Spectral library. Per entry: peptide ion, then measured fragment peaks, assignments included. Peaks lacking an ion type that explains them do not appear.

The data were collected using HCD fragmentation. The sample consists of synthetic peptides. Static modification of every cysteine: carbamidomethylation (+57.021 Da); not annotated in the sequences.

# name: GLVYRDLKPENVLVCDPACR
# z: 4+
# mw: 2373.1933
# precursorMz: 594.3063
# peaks
133.043 | 1042 (imm. C(cam))
136.076 | 9170 (imm. Y)
143.118 | 945 (a2)
169.097 | 781 (int. PA)
171.113 | 491 (b2)
175.119 | 893 (y1)
199.107 | 623 (int. PE-28)
227.102 | 1187 (int. PE)
252.124 | 1642 (y4(2+))
276.065 | 770 (int. CD)
318.124 | 500 (y2-17)
335.149 | 510 (y2)
341.146 | 1415 (int. PEN)
385.220 | 649 (int. RDL)
406.185 | 1134 (y3)
440.214 | 1043 (int. PENV)
486.207 | 616 (y4-17)
503.240 | 10000 (y4)
618.265 | 1106 (y5)
634.839 | 596 (b11-17(2+))
635.338 | 707 (b11-17(2+) M+1)
643.350 | 826 (b11(2+))
684.381 | 1041 (b12-17(2+))
692.886 | 1081 (b12(2+))
704.376 | 874 (b6)
778.298 | 1653 (y6)
817.464 | 1092 (b7)
945.557 | 1630 (b8)
1024.590 | 804 (b9-18)
1025.586 | 864 (b9-17)
$$$$
Reliability: confident

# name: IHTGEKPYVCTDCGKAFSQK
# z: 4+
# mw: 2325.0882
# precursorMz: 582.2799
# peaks
110.071 | 248 (imm. H)
129.102 | 1127 (y1-18)
130.086 | 138 (y1-17)
147.113 | 386 (y1)
223.155 | 497 (a2)
239.114 | 111 (int. HT)
251.150 | 2915 (b2)
288.120 | 106 (int. TGE)
352.198 | 402 (b3)
454.730 | 161 (b8-18(2+))
463.232 | 1062 (y8(2+))
504.268 | 122 (b9-18(2+))
509.272 | 177 (y4)
513.275 | 151 (b9(2+))
538.260 | 179 (b5)
554.009 | 3071 (y19(4+))
554.258 | 5117 (y14(3+))
571.272 | 347 (y10(2+))
577.778 | 8001 (p-18(4+))
578.028 | 10000 (p-17(4+))
580.308 | 551 (y5)
596.952 | 169 (y15(3+))
651.284 | 624 (y11(2+))
658.974 | 861 (y17(3+))
666.360 | 226 (b6)
684.654 | 118 (b18(3+))
692.657 | 6832 (y18(3+))
700.817 | 511 (y12(2+))
701.324 | 753 (b12(2+))
727.334 | 203 (b19(3+))
738.349 | 439 (y19(3+))
765.428 | 136 (y7)
772.840 | 147 (b13-17(2+))
782.344 | 288 (y13(2+))
830.878 | 1139 (y14(2+))
$$$$
Reliability: confident